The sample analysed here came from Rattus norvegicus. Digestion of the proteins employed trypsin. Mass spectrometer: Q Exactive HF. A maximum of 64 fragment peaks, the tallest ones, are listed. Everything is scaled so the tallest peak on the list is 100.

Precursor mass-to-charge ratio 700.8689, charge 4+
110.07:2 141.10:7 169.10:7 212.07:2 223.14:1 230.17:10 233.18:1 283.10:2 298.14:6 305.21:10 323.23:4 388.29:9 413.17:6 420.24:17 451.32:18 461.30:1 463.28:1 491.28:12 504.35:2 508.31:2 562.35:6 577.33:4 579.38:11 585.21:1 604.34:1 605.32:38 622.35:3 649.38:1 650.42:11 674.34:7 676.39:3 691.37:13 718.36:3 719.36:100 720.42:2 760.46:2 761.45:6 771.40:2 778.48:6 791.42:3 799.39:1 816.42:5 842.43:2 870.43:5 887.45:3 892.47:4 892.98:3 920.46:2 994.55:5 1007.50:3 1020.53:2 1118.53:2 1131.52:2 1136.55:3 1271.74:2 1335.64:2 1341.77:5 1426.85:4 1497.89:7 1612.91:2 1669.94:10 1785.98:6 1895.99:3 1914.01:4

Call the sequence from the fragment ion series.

Given a precursor m/z of 700.8689 and a charge of 4+, the neutral mass equals 2799.446 Da.

y ions in order from the C-terminus, measured from water plus a proton (19.018):
y1 451.32: +432.30 = K(+304.21)
y2 579.38: +128.06 = Q
y3 650.42: +71.04 = A
y4 778.48: +128.06 = Q
y6 994.55: +216.07 = a gap, perhaps D + T, or E + S
y7 1426.85: +432.30 = K(+304.21)
y8 1497.89: +71.04 = A
y9 1612.91: +115.02 = D
y10 1669.94: +57.03 = G
y12 1914.01: +244.07 = a gap, perhaps D + E, or M(+15.99) + P
Beyond the last y ion, up to the whole peptide (MH+): 886.44 = a gap (residues unknown)

The b ladder begins at 1.007 (a proton) and is read from the N-terminus:
b1 420.24: +419.23 = D with the terminal +304.21
b2 491.28: +71.04 = A
b3 605.32: +114.04 = N
b4 719.36: +114.04 = N
b5 816.42: +97.06 = P
b6 887.45: +71.03 = A
b8 1131.52: +244.07 = a gap, perhaps D + E, or M(+15.99) + P

So far the sequence reads (tmtpro)-DANNPA<244.07>GDAK(tmtpro)<216.07>QAQK(tmtpro), with masses in place of the unread parts.

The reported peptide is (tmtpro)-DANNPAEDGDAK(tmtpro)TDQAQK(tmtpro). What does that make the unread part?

244.07: ED, 244.070 by calculation
216.07: TD, 216.075 by calculation
Peptide mass: 2799.446 Da (calculated).

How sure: confident, 99%
Explained peaks: 141.10 internal PA-CO, 169.10 internal PA, 298.14 internal PAE, 305.21 tag ion, 413.17 internal PAED, 420.24 b(1), 451.32 y(1), 463.28 a(2), 491.28 b(2), 504.35 internal AK(tmtpro), 562.35 y(2)-NH3, 577.33 a(3), 579.38 y(2), 585.21 internal PAEDGD, 605.32 b(3), 649.38 internal K(tmtpro)TD, 650.42 y(3), 676.39 internal GDAK(tmtpro), 691.37 a(4), 719.36 b(4), 720.42 internal DAK(tmtpro)T, 760.46 y(4)-H2O, 761.45 y(4)-NH3, 778.48 y(4), 799.39 b(5)-NH3, 816.42 b(5), 870.43 b(6)-NH3, 887.45 b(6), 892.98 y(11)^2+, 994.55 y(6), 1131.52 b(8), 1426.85 y(7), 1497.89 y(8), 1612.91 y(9), 1669.94 y(10), 1895.99 y(12)-H2O, 1914.01 y(12)